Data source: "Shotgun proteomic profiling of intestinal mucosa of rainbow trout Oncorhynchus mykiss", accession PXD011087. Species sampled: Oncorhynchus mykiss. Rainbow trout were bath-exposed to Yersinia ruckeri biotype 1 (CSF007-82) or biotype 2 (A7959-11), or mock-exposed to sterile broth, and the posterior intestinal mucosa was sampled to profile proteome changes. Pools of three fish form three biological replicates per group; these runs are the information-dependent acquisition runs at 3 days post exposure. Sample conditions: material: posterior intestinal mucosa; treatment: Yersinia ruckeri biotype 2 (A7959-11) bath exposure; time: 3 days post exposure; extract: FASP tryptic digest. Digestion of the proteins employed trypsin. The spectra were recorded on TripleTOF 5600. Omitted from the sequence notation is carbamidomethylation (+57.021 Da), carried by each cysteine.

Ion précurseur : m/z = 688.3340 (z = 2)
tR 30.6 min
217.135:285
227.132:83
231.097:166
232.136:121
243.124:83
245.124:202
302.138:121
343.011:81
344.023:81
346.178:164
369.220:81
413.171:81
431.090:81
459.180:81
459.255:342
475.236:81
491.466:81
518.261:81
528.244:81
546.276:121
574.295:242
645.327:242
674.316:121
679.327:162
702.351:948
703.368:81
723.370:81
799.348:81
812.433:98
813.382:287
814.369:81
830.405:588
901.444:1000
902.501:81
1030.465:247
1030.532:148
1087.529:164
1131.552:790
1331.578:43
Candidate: MLTEAQGADVQGR (secure)
Mods: none; Formula: C55H94N18O21S; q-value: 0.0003; Residues whose order the peaks leave open: M1-T3, D9-R13
Peak assignments:
217.135:285 = a2
227.132:83 = n/a
231.097:166 = int TE
232.136:121 = n/a
243.124:83 = n/a
245.124:202 = n/a
302.138:121 = n/a
343.011:81 = n/a
344.023:81 = n/a
346.178:164 = b3
369.220:81 = n/a
413.171:81 = n/a
431.090:81 = n/a
459.180:81 = n/a
459.255:342 = n/a
475.236:81 = n/a
491.466:81 = n/a
518.261:81 = n/a
528.244:81 = b5-H2O
546.276:121 = n/a
574.295:242 = y5
645.327:242 = y6
674.316:121 = b6
679.327:162 = precursor-H2O^2
702.351:948 = y7
703.368:81 = n/a
723.370:81 = n/a
799.348:81 = n/a
812.433:98 = n/a
813.382:287 = y8-NH3
814.369:81 = n/a
830.405:588 = y8
901.444:1000 = y9
902.501:81 = n/a
1030.465:247 = n/a
1030.532:148 = n/a
1087.529:164 = n/a
1131.552:790 = n/a
1331.578:43 = n/a